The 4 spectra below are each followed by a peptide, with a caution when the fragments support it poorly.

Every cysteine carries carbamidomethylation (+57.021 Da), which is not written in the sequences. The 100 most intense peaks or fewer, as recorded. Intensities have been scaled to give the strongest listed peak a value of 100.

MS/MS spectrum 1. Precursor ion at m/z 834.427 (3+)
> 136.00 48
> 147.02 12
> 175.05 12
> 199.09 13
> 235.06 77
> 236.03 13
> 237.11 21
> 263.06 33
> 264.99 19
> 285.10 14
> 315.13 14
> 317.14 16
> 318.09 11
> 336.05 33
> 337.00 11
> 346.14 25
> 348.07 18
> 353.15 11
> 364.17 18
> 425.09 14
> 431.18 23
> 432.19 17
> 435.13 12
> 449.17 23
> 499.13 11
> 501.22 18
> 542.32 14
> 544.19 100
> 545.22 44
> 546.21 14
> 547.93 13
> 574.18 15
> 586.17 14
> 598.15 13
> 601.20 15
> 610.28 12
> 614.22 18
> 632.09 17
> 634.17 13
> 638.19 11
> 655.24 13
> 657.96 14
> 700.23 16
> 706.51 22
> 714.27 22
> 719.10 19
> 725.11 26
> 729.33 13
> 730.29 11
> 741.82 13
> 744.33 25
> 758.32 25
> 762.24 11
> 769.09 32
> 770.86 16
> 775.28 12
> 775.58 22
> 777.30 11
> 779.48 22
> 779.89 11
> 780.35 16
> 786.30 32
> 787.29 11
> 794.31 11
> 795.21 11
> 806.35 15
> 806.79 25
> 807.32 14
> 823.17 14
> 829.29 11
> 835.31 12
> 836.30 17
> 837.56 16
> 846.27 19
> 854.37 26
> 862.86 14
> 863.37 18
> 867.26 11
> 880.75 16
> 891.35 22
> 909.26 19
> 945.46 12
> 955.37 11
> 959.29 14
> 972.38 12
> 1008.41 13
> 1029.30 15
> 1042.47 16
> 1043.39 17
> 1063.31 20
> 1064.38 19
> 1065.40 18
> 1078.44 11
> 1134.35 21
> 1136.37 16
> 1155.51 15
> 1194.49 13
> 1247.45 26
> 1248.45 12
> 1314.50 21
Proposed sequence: no reliable match

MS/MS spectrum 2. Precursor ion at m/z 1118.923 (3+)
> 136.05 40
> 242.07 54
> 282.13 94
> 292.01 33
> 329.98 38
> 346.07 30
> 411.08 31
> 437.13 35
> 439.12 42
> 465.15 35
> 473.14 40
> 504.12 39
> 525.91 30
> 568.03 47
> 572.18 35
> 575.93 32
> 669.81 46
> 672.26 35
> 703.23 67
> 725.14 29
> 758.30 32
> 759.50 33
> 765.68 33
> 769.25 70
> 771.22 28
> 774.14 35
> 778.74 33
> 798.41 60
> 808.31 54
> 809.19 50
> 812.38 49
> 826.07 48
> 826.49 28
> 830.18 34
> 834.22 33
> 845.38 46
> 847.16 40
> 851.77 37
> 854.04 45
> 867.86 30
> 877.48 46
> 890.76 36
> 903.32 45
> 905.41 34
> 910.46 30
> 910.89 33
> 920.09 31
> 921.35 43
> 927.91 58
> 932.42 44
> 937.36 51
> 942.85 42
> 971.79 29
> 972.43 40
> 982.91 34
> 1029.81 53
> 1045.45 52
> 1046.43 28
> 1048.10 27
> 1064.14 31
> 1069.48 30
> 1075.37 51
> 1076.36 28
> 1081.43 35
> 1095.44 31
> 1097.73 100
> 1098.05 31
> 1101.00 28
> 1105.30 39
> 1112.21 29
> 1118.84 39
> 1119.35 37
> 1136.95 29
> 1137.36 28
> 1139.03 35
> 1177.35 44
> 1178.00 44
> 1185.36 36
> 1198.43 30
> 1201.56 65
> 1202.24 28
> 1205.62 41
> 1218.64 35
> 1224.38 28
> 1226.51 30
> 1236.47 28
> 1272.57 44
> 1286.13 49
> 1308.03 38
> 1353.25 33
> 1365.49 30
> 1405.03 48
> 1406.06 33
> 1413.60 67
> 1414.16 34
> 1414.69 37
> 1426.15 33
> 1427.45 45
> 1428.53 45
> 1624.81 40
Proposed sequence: unassigned

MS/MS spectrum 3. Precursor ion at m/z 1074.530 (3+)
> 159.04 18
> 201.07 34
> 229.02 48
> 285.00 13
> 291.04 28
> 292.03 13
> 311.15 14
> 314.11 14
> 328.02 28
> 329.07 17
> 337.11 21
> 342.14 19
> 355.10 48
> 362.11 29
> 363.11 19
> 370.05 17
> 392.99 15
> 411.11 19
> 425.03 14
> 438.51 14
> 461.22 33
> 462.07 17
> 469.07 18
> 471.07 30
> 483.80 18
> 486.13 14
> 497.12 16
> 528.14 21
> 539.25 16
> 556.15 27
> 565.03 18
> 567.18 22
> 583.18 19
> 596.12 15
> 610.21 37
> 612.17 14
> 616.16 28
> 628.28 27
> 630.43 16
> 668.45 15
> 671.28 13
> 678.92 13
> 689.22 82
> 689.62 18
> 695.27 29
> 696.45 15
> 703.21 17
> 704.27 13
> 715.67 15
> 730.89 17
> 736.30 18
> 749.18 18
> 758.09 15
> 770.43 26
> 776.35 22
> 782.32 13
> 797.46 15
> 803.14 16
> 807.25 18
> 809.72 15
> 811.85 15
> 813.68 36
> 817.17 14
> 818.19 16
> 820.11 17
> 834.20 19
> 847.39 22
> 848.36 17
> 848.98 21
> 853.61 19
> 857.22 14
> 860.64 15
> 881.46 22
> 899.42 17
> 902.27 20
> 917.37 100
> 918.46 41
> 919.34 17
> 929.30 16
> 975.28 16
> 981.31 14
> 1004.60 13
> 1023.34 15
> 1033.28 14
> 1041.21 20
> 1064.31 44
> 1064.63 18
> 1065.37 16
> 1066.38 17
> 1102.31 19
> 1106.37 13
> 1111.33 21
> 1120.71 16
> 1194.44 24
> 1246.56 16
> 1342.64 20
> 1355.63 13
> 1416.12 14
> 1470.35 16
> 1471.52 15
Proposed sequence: EVLSQAPGVTLVENWQENYFPMPMVASGK
Estimated confidence: secure, 99%
Monoisotopic mass: 3220.5573 Da
Matched intensity: 29%
Protein match: Aspartate-semialdehyde dehydrogenase (asd, Q118P3)
Organism: Trichodesmium erythraeum
Marked peaks: [(291.04, "y(3)+"), (362.11, "y(4)+"), (461.22, "y(5)+"), (689.22, "y(7)+"), (917.37, "y(9)+"), (1120.71, "y(19)++"), (229.02, "b(2)+"), (342.14, "b(3)+"), (628.28, "b(6)+"), (782.32, "b(8)+"), (881.46, "b(9)+"), (610.21, "b(6)-H2O+"), (201.07, "a(2)+"), (314.11, "a(3)+"), (671.28, "y(7)-H2O+ or y(12)++"), (1064.31, "y(10)+ or y(18)++"), (159.04, "imm W"), (918.46, "y(9)+ iso1")]

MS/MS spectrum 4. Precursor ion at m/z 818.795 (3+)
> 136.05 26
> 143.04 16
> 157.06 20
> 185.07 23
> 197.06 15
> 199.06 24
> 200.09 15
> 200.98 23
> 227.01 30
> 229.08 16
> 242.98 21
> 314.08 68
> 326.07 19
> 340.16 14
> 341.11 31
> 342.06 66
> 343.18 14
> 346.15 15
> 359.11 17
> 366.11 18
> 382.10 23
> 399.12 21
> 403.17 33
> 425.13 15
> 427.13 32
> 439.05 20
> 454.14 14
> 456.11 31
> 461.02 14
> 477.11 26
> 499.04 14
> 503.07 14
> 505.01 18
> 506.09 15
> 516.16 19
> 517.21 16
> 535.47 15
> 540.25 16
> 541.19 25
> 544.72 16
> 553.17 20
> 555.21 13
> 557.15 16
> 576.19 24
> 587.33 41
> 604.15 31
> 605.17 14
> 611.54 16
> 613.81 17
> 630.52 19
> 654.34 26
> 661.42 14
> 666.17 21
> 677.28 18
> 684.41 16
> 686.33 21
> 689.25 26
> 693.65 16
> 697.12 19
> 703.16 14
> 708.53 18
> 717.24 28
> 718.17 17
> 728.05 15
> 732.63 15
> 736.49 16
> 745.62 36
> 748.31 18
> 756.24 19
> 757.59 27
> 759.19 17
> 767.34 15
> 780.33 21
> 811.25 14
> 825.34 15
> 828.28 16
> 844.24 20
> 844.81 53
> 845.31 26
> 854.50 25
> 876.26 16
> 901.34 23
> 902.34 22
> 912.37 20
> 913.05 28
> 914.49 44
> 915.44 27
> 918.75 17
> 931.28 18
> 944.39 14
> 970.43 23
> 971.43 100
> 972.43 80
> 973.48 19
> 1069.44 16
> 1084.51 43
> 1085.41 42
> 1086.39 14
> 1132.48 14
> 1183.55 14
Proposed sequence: no confident match

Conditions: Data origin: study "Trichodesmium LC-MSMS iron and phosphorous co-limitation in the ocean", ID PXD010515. Material from Trichodesmium erythraeum IMS101 was analysed. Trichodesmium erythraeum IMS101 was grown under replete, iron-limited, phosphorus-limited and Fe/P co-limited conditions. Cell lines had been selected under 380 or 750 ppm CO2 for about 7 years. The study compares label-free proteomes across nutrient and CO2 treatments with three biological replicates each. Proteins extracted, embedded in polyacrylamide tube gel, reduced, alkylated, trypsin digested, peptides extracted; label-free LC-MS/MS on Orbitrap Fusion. The sample: strain: IMS101. The protease here was trypsin. Recorded on Orbitrap Fusion. MS2 resolution: low (0.5 m/z tolerance).